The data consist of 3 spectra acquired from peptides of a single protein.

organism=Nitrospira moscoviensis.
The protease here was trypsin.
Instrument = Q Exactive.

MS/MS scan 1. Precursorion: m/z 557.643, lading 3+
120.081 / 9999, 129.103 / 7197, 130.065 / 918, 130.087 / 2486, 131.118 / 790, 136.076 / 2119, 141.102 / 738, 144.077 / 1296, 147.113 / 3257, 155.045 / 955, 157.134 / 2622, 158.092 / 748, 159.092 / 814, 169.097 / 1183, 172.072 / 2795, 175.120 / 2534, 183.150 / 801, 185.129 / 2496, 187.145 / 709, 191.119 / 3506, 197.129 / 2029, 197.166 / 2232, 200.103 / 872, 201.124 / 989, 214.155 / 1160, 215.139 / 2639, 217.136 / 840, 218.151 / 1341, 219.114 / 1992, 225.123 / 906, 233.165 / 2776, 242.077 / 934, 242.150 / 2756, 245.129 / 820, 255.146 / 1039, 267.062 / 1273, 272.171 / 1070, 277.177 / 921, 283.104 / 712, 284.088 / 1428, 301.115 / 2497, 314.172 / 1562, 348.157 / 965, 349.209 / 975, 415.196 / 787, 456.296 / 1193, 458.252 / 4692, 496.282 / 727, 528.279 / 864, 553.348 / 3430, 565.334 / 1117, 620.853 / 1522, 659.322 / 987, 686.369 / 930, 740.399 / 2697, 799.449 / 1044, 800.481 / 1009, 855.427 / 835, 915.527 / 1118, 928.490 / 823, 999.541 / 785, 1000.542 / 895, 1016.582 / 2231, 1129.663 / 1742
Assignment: NGEIQLTDALRELAK
Certainty: very high, 99%
Interpreted peaks: {"147.113": "y1", "218.151": "y2", "915.527": "y8", "1016.582": "y9", "1129.663": "y10", "565.334": "y10++", "172.072": "b2", "301.115": "b3", "129.103": "y1-H2O", "130.087": "y1-NH3", "201.124": "y2-NH3", "999.541": "y9-NH3", "620.853": "y11-NH3++", "155.045": "b2-NH3", "283.104": "b3-H2O", "284.088": "b3-NH3", "144.077": "a2", "314.172": "int ELA", "1000.542": "y9-NH3 isotope"}

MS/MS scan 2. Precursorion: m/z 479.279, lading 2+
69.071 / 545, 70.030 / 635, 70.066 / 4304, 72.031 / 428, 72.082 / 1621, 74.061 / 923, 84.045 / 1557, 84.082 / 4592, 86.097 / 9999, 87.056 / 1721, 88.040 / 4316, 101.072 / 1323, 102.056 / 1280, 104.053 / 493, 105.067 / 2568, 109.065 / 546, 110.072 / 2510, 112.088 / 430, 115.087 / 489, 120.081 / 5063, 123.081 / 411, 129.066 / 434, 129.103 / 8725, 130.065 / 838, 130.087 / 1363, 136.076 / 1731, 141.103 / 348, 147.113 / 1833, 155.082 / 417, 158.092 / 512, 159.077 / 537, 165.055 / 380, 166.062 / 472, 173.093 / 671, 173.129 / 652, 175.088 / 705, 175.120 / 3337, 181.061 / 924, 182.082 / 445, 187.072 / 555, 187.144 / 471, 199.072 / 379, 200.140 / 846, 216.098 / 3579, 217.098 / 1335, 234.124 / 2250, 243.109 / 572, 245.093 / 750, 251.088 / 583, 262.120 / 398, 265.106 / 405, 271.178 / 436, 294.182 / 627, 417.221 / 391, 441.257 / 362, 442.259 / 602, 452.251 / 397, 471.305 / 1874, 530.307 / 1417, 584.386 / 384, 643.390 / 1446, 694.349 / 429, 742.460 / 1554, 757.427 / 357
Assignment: SQVLNQIR
Certainty: high, 95%
Interpreted peaks: {"175.120": "y1", "530.307": "y4", "643.390": "y5", "742.460": "y6", "216.098": "b2", "158.092": "y1-NH3", "271.178": "y2-NH3", "199.072": "b2-NH3", "72.082": "immonium V", "84.045": "immonium Q-NH3", "86.097": "immonium L/I", "87.056": "immonium N", "101.072": "immonium Q", "112.088": "immonium R-NH3"}

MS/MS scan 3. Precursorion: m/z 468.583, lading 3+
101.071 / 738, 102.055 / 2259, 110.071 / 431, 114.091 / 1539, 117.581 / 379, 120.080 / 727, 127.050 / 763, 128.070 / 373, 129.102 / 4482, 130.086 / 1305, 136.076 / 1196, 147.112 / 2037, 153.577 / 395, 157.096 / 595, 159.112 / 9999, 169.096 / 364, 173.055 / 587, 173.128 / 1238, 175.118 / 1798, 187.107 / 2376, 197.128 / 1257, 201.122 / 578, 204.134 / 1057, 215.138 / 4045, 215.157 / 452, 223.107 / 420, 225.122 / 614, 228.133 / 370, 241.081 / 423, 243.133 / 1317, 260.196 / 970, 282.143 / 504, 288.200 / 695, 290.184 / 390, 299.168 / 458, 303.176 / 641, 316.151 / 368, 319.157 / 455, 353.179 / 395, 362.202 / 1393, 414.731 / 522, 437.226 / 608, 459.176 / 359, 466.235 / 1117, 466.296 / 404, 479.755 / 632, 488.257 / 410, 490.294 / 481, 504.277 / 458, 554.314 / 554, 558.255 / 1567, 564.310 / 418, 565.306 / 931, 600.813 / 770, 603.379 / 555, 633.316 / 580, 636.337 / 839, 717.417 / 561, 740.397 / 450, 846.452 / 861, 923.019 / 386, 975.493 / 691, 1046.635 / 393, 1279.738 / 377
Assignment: SVELEENLKGTGK
Certainty: very high, 99%
Interpreted peaks: {"147.112": "y1", "204.134": "y2", "362.202": "y4", "490.294": "y5", "603.379": "y6", "717.417": "y7", "846.452": "y8", "975.493": "y9", "488.257": "y9++", "187.107": "b2", "316.151": "b3", "600.813": "b11++", "129.102": "y1-H2O", "130.086": "y1-NH3", "414.731": "y8-H2O++", "479.755": "y9-NH3++", "169.096": "b2-H2O", "159.112": "a2", "102.055": "immonium E"}

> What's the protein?
UTP--glucose-1-phosphate uridylyltransferase (galU, A0A0K2GG59).

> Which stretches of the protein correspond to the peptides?
SVELEENLKGTGK (72-84), SQVLNQIR (85-92), NGEIQLTDALRELAK (226-240).

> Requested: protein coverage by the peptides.
A total of 36 of 297 residues (12%).